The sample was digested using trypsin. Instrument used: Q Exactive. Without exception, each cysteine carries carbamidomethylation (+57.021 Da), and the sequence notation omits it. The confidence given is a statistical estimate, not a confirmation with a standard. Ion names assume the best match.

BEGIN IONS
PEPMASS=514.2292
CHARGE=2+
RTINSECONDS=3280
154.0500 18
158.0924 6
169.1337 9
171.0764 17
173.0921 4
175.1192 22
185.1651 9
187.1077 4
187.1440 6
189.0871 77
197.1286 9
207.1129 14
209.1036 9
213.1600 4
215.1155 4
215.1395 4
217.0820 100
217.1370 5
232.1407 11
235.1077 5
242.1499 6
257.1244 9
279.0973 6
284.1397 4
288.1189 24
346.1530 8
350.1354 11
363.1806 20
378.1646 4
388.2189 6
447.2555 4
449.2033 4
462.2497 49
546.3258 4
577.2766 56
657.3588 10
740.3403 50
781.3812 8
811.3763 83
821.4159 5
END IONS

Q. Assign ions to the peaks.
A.
  175.1192 y1 +R
  232.1407 y2 +G
  363.1806 y3 +M
  462.2497 y4 +V
  577.2766 y5 +D
  740.3403 y6 +Y
  811.3763 y7 +A
  217.0820 b2 +SE
  288.1189 b3 +A
  158.0924 y1-17
  215.1155 y2-17
  346.1530 y3-17
  189.0871 a2
  207.1129 internal-AY-28
  235.1077 internal-AY
  279.0973 internal-YD
  350.1354 internal-AYD
  378.1646 internal-YDV
  449.2033 internal-AYDV

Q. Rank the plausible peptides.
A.
  SEAYDVMGR, near certain, 99%

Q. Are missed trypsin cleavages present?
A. No.

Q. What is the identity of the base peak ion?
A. What appears at m/z 217.0820 is b2, namely the first 2 residues (SE), charge 1+.

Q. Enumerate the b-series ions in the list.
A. b2 and b3.

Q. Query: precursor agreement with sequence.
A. Taking 514.2293 as the calculated m/z, the error equals -0.2 ppm.